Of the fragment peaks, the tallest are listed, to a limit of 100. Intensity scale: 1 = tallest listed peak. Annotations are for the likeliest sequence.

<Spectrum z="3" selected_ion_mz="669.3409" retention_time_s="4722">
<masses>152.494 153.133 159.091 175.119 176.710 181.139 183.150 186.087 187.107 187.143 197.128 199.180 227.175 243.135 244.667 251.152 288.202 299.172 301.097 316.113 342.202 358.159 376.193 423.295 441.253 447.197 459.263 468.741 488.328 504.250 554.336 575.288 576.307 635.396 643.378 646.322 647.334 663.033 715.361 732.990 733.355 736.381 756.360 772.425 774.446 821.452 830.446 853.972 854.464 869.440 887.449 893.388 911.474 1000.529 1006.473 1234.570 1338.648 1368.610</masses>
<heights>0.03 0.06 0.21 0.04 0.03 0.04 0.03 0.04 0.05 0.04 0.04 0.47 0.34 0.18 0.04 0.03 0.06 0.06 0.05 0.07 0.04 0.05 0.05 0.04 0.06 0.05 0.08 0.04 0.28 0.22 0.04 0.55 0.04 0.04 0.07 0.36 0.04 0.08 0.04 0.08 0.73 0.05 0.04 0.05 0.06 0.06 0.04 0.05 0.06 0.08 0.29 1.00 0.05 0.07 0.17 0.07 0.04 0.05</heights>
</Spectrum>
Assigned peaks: 175.119 y1; 376.193 y3; 504.250 y4; 575.288 y5; 646.322 y6; 733.355 y7; 893.388 y8; 447.197 y8++; 1006.473 y9; 1234.570 y11; 227.175 b2; 459.263 b4; 643.378 b6; 772.425 b7; 887.449 b8; 1000.529 b9; 441.253 b4-H2O; 554.336 b5-H2O; 869.440 b8-H2O; 199.180 a2; 316.113 int. AED; 342.202 int. DLL; 358.159 int. EDL
Top hit: IIMTLAEDLLC(+57.02)SAAQNSR
Conf.: firm, 99%
Mods: carbamidomethylation on C11 | Species: Homo sapiens

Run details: Source organism: Homo sapiens. Sample conditions: strain: HCA2-hTert; material: primary fibroblasts; genotype: ATG7 knockout; treatment: heavy SILAC labeling (13C6 Arg, 13C6 Lys); time: 2 days of labeling; medium: SILAC MEM with 15% dialyzed FBS; setting: confluent quiescent culture. Proteolysis was carried out with trypsin. The fragments were produced by HCD.